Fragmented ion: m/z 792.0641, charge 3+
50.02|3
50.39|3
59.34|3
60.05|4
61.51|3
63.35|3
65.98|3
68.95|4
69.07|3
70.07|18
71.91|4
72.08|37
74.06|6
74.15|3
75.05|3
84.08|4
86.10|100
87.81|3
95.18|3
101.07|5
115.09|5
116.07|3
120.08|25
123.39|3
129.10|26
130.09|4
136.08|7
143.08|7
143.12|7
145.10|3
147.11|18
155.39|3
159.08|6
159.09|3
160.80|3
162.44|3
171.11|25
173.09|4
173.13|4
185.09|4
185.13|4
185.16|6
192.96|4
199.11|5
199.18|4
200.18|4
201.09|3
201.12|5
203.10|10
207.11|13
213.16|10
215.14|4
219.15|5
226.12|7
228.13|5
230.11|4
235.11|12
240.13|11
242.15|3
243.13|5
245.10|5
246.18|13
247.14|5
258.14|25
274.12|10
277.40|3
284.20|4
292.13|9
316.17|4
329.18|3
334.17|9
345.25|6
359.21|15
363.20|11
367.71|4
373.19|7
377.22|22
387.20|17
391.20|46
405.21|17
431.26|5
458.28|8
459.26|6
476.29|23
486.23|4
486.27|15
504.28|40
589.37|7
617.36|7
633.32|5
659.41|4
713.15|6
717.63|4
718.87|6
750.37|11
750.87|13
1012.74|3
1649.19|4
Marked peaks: 60.05 = immonium S | 70.07 = immonium P | 72.08 = immonium V | 74.06 = y1++ | 84.08 = immonium K-NH3 | 86.10 = immonium L/I | 120.08 = immonium F | 129.10 = y1-H2O | 130.09 = y1-NH3 | 143.12 = a2 | 147.11 = y1 | 159.08 = internal-SA | 171.11 = b2 | 173.13 = y3++ | 185.16 = internal-VL-CO | 207.11 = internal-SF-CO | 213.16 = internal-VL | 215.14 = internal-LE-CO | 219.15 = internal-FV-CO | 228.13 = internal-AGV | 235.11 = internal-SF | 240.13 = b3-H2O | 243.13 = internal-LE | 245.10 = internal-PM(+15.99) | 246.18 = y2 | 247.14 = internal-FV | 258.14 = b3 | 274.12 = internal-GSF-H2O | 292.13 = internal-GSF | 316.17 = internal-SFV-H2O | 334.17 = internal-SFV | 345.25 = y3 | 377.22 = a4 | 387.20 = b4-H2O | 391.20 = internal-GSFV | 405.21 = b4 | 476.29 = a5 | 486.27 = b5-H2O | 504.28 = b5 | 589.37 = a6 | 617.36 = b6 | 659.41 = y7 | 750.37 = y14++ | 750.87 = y14++ M+1
Best hit: IGSFVLEEPM(+15.99)C(+57.02)LGHESAGVVVK
ID confidence: probable
Also possible: none found
PTMs: oxidation on M10 and carbamidomethylation on C11 | Calculated mass: 2373.1709 Da | Precursor mass error: -0.2 ppm | Matched intensity: 73% | Backbone bonds with an ion: 10 of 21 | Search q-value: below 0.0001 | Source protein: Chlorophyll synthesis pathway protein BchC (CNAG_00115, J9VFX5) | Position in protein: 57-78 | Organism: Cryptococcus neoformans | Neutral mass: 2373.170 Da | Stretches of unproven order: I1-G2, P9-E15, S16-V19

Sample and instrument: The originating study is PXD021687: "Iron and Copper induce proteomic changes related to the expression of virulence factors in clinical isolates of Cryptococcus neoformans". Sample source (organism): Cryptococcus neoformans VNI. Experimental condition: strain: clinical isolate 2807 (VNI); material: cytoplasmic protein extract of yeast cells; medium: minimal medium. Digestion of the proteins employed trypsin. Which instrument? Q Exactive HF.